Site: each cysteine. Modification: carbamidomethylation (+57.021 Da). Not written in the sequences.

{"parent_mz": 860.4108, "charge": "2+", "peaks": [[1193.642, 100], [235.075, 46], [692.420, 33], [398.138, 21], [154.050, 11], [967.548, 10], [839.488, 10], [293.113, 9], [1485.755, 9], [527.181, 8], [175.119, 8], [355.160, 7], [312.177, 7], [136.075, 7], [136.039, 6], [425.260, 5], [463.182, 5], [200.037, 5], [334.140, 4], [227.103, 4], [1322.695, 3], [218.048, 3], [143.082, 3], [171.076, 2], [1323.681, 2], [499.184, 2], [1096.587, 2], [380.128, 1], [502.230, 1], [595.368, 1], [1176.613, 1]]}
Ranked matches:
1. SM[+15.9949]YEPEQFPGLIHR - 0.99
Mods: oxidation on M2 | Precursor error: -0.9 ppm | Backbone bonds with an ion: 11 of 13 | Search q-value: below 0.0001 | Taxon: Nitrososphaera viennensis | Observed mass: 1718.807 Da | Stretches of unproven order: S1-M2, G10-L11
Peak identities: 1193.64 y10; 235.08 b2; 692.42 y6; 398.14 b3; 967.55 y8; 839.49 y7; 293.11 int(YE); 1485.76 y12; 527.18 b4; 175.12 y1; 355.16 int(PEQ); 312.18 y2; 136.08 Imm-Y; 425.26 y3; 463.18 b4-CH4SO; 334.14 b3-CH4SO; 227.10 int(EP); 1322.70 y11; 171.08 b2-CH4SO; 499.18 a4; 1096.59 y9; 380.13 b3-H2O; 502.23 int(PEQF); 595.37 y5; 1176.61 y10-NH3

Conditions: This sample is of Nitrososphaera viennensis EN76 origin. Sample conditions: strain: EN76; material: cells; treatment: copper limitation (TETA chelator); time: 13 days; extract: TRIzol protein extract. Protein cleavage by trypsin. Spectra from Q Exactive Plus. Where isotope peaks gave a fragment's charge, it was converted to its singly charged m/z.